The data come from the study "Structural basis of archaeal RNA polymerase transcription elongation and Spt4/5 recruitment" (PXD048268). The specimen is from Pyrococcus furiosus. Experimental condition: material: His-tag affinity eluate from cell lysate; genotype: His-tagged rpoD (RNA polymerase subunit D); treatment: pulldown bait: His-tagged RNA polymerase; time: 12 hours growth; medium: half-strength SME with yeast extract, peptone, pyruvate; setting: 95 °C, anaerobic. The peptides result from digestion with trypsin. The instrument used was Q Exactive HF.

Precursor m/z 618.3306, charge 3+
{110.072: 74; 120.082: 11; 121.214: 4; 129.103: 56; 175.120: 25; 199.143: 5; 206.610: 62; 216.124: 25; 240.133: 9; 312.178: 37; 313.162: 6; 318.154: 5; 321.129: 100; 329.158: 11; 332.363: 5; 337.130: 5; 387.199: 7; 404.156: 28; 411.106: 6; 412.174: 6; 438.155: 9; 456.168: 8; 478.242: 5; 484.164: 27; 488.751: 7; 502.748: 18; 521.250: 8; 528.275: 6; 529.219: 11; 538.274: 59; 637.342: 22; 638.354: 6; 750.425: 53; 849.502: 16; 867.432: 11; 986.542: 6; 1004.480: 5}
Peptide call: KEFSIFDHVLVPEHR
Certainty: 99%
Modified residues: none
Molecular formula: C86H129N23O23
Precursor error: +3.7 ppm
Matched intensity: 47%
Species: Pyrococcus furiosus
Neutral mass: 1851.970 Da
Stretches of unproven order: K1-D7, P12-E13
Peak identities: 175.120 is y1 +R, 312.178 is y2 +H, 538.274 is y4 +PE, 637.342 is y5 +V, 750.425 is y6 +L, 849.502 is y7 +V, 986.542 is y8 +H, 867.432 is b7, 1004.480 is b8 +H, 502.748 is b8(2+), 521.250 is y4-NH3, 240.133 is b2-H2O, 387.199 is b3-H2O, 110.072 is imm H, 120.082 is imm F